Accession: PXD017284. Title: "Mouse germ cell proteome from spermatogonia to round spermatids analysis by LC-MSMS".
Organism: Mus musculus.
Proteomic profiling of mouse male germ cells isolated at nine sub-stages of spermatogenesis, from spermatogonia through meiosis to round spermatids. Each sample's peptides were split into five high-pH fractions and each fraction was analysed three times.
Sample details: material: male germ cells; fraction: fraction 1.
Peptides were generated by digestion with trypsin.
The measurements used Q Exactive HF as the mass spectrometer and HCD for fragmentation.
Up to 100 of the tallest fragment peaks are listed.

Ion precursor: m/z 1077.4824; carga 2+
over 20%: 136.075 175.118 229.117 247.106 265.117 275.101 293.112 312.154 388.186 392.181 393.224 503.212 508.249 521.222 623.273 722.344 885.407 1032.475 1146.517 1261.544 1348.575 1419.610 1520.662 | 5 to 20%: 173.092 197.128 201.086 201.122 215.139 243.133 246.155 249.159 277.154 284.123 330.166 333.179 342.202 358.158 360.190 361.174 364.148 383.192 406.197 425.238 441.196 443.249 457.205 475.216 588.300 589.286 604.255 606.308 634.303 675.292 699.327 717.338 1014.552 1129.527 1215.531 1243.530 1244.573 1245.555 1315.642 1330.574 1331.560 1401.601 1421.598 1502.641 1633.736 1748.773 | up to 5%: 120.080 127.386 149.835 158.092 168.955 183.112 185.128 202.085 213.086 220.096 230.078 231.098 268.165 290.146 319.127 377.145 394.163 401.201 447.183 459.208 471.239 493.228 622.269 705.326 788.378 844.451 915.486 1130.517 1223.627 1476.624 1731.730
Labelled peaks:
mz,ion
120.080,F immonium
136.075,Y immonium
158.092,y1-NH3
173.092,internal TA
175.118,y1
197.128,internal LT-H2O
201.122,internal LD-CO
215.139,internal LT
229.117,internal LD
230.078,internal N(+0.98)N
246.155,y2
249.159,internal YL-CO
265.117,a2
275.101,b2-H2O
277.154,internal YL
293.112,b2
312.154,internal DLT-H2O
330.166,internal DLT
342.202,internal LDL
377.145,internal N(+0.98)NF
388.186,b3-H2O
392.181,internal YLD
393.224,y3
401.201,internal DLTA
406.197,b3
443.249,internal LDLT
493.228,a4
503.212,b4-H2O
508.249,y4
521.222,b4
606.308,a5
622.269,y10-H2O++
623.273,y5
634.303,b5
717.338,b6-H2O
722.344,y6
788.378,b7-H2O
885.407,y7
1032.475,y8
1146.517,y9
1243.530,y10-H2O
1261.544,y10
1330.574,y11-H2O
1331.560,y11-NH3
1348.575,y11
1401.601,y12-H2O
1419.610,y12
1502.641,y13-H2O
1520.662,y13
1633.736,y14
1731.730,y15-NH3
1748.773,y15
Peptide call: EYLDLTASN(+0.98)NFYVDDFAR (high)
Mods: deamidation on N9; Molecular formula: C97H136N22O34; Mass error: -4.0 ppm; Intensity explained: 81%; Cleavages seen: 16 of 17; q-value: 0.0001; Measured neutral mass: 2152.950 Da; Order taken from the database: E1-Y2